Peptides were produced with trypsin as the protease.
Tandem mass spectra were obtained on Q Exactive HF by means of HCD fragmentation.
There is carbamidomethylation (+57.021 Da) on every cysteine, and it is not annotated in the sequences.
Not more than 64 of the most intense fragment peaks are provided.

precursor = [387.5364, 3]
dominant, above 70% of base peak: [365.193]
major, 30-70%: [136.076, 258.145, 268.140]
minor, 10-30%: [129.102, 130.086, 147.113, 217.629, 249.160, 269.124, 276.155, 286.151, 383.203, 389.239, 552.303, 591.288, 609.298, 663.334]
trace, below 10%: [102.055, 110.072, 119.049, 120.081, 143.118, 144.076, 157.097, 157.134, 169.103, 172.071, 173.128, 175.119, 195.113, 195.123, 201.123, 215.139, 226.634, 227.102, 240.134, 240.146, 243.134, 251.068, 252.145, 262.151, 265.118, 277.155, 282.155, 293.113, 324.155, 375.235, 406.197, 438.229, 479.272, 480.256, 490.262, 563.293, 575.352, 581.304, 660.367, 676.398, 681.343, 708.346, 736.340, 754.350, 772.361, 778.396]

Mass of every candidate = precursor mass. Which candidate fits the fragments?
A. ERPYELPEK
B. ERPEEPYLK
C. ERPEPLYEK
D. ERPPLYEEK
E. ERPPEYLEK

E. Matched b and y ions by option: 6 for A, 5 for B, 8 for C, 8 for D and 13 for E.

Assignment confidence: near certain
Identified fragments: 147.113 (y1), 276.155 (y2), 389.239 (y3), 195.123 (y3++), 552.303 (y4), 681.343 (y5), 778.396 (y6), 438.229 (y7++), 286.151 (b2), 383.203 (b3), 480.256 (b4), 609.298 (b5), 772.361 (b6), 129.102 (y1-H2O), 130.086 (y1-NH3), 258.145 (y2-H2O), 663.334 (y5-H2O), 268.140 (b2-H2O), 269.124 (b2-NH3), 365.193 (b3-H2O), 591.288 (b5-H2O), 754.350 (b6-H2O), 102.055 (a1), 581.304 (a5), 195.113 (internal-PP), 215.139 (internal-LE-CO), 227.102 (internal-PE), 243.134 (internal-LE), 249.160 (internal-YL-CO), 265.118 (internal-EY-CO), 277.155 (internal-YL), 293.113 (internal-EY), 324.155 (internal-PPE), 406.197 (internal-EYL), 136.076 (imm. Y)